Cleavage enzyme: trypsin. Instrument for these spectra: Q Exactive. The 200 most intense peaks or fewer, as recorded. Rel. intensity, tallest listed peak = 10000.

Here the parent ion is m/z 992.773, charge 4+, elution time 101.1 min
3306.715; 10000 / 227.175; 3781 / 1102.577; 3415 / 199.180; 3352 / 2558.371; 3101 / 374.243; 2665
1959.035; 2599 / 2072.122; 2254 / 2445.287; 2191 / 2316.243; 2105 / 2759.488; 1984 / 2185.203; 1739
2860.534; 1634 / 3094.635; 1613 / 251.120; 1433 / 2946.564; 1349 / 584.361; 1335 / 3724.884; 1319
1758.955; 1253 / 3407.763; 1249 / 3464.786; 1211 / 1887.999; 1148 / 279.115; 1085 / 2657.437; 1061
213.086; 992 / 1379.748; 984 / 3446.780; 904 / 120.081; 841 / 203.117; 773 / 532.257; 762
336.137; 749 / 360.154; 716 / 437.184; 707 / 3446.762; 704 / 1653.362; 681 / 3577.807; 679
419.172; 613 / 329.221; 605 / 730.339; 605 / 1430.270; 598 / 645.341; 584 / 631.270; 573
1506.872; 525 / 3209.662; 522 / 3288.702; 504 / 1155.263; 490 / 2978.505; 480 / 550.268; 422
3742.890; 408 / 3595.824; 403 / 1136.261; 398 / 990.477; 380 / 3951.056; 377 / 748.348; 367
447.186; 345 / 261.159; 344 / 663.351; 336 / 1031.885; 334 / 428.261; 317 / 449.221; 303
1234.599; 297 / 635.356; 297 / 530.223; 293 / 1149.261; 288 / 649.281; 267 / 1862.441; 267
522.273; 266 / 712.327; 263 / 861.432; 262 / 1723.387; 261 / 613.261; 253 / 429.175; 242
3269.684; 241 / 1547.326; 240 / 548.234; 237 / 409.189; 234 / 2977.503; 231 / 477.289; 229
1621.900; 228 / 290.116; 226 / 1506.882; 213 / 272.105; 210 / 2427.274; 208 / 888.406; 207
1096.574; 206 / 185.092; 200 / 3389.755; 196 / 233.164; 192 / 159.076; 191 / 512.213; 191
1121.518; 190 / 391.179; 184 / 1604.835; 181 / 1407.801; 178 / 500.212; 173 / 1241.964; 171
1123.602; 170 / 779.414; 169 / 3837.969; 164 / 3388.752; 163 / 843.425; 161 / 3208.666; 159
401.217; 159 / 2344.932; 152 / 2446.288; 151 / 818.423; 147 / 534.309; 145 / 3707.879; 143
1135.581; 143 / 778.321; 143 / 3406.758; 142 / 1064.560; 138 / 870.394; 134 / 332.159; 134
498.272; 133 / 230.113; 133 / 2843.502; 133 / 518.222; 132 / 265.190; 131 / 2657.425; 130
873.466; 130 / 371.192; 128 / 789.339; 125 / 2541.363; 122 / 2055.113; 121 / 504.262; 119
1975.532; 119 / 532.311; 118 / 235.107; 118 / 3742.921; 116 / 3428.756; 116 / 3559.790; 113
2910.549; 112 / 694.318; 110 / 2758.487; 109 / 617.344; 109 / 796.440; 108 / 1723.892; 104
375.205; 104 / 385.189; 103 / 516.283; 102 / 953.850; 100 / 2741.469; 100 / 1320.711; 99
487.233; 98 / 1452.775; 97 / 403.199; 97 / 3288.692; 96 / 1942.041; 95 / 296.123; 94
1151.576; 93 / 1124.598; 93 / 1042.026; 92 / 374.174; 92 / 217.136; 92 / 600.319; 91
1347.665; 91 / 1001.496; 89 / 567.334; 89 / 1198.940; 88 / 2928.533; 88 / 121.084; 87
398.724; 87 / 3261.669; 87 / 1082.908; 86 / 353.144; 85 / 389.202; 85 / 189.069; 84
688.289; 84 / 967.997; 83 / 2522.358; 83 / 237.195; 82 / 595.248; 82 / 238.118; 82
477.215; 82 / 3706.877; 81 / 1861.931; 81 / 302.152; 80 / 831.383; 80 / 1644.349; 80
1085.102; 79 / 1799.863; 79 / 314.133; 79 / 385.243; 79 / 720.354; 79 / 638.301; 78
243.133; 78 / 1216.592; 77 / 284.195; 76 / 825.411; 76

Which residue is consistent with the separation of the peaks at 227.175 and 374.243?
For a gap of 147.068, the match is phenylalanine (F), with residue mass 147.068.

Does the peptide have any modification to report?
None to report.

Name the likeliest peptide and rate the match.
IIFMGTPDFSTTVLEMLIAEHDVIAVVTQPDRPVGR [very strong, 99%]

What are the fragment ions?
227.175 -> b2 | 1102.577 -> y30+++ | 199.180 -> a2 | 2558.371 -> y23 | 374.243 -> b3 | 1959.035 -> y18 | 2072.122 -> y19 | 2445.287 -> y22 | 2316.243 -> y21 | 2185.203 -> y20 | 251.120 -> internal FM-CO | 2946.564 -> y27 | 584.361 -> y5 | 3724.884 -> y34-NH3 | 1758.955 -> y16 | 1887.999 -> y17 | 279.115 -> internal FM | 2657.437 -> y24 | 213.086 -> internal PD | 1379.748 -> y25++ | 120.081 -> Imm-F | 336.137 -> internal FMG | 360.154 -> internal PDF | 437.184 -> internal FMGT | 3446.762 -> y32-NH3 | 1653.362 -> y30++ | 3577.807 -> y33-NH3 | 1430.270 -> y26++ | 645.341 -> b6-H2O | 1506.872 -> y14 | 3209.662 -> y29 M+1 | 3288.702 -> y30-NH3 | 1155.263 -> y32+++ | 1136.261 -> y31+++ | 447.186 -> internal PDFS | 261.159 -> internal IF | 663.351 -> b6 | 1031.885 -> y28+++ | 428.261 -> y4 | 449.221 -> internal IFMG | 635.356 -> a6 | 649.281 -> internal PDFSTT | 1862.441 -> y34-H2O++ | 1723.387 -> y32-H2O++ | 3269.684 -> b30 | 1547.326 -> y28++ | 548.234 -> internal PDFST | 1621.900 -> y15 | 290.116 -> internal MGT | 272.105 -> internal MGT-H2O | 2427.274 -> y22-H2O | 185.092 -> internal PD-CO | 3389.755 -> y31-H2O M+1 | 233.164 -> internal IF-CO | 159.076 -> internal GT | 1604.835 -> y29++ | 1407.801 -> y13 | 779.414 -> y7-NH3 | 3837.969 -> y35-NH3 | 3388.752 -> y31-H2O | 3208.666 -> y29 | 2446.288 -> y22 M+1 | 3406.758 -> y31 | 230.113 -> internal TQ | 2541.363 -> y23-NH3 | 235.107 -> internal FS | 2758.487 -> y25 | 796.440 -> y7 | 1723.892 -> y32-H2O++ M+1 | 953.850 -> y26+++ | 2741.469 -> y25-NH3 | 1320.711 -> y24-NH3++ | 296.123 -> internal TPD-H2O | 374.174 -> internal LEM | 567.334 -> y5-NH3 | 1198.940 -> y33+++ | 2928.533 -> y27-H2O | 121.084 -> Imm-F M+1 | 398.724 -> y7++ | 389.202 -> internal STTV | 189.069 -> internal MG | 1644.349 -> y30-H2O++ | 314.133 -> internal TPD | 243.133 -> internal LE | 284.195 -> internal VIA